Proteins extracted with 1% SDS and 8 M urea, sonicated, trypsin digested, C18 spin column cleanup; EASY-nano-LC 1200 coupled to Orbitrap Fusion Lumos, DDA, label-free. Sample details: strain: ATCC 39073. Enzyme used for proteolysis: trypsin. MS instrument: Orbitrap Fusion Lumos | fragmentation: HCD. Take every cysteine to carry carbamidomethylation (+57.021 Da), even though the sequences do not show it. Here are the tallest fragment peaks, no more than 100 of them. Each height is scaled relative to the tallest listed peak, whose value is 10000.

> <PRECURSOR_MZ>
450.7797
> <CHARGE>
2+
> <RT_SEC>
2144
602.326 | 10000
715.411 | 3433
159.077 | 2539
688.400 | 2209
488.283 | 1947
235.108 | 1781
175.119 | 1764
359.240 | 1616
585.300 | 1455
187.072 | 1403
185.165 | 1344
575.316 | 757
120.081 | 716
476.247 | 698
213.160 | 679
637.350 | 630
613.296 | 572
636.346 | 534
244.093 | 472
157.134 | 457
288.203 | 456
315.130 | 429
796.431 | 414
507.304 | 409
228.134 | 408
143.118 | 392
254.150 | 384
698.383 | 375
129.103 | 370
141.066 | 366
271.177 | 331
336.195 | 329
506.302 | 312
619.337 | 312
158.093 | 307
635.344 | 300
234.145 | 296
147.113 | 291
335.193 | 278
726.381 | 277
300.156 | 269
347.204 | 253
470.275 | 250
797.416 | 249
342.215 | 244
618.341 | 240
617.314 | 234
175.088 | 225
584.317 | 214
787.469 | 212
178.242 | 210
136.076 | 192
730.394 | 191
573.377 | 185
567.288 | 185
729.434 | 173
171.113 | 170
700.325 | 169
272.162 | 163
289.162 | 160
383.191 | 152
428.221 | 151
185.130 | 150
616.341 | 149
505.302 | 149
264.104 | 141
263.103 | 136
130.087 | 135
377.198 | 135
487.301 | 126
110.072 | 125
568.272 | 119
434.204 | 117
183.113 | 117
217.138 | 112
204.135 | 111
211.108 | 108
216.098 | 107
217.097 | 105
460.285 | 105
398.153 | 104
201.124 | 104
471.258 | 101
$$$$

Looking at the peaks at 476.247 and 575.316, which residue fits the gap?
Gap 99.069: valine (V), residue mass 99.068.

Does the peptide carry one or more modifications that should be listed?
No, none.

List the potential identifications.
LVLVEATR - 0.99

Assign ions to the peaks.
175.119 = y1, 347.204 = y3, 476.247 = y4, 575.316 = y5, 688.400 = y6, 787.469 = y7, 213.160 = b2, 158.093 = y1-NH3, 185.165 = a2
Probable co-eluting peptide: DAINEALR, charge 2, m/z 451.24; its peaks: 187.072 = b2, 288.203 = y2, 300.156 = b3, 359.240 = y3, 488.283 = y4, 602.326 = y5, 715.411 = y6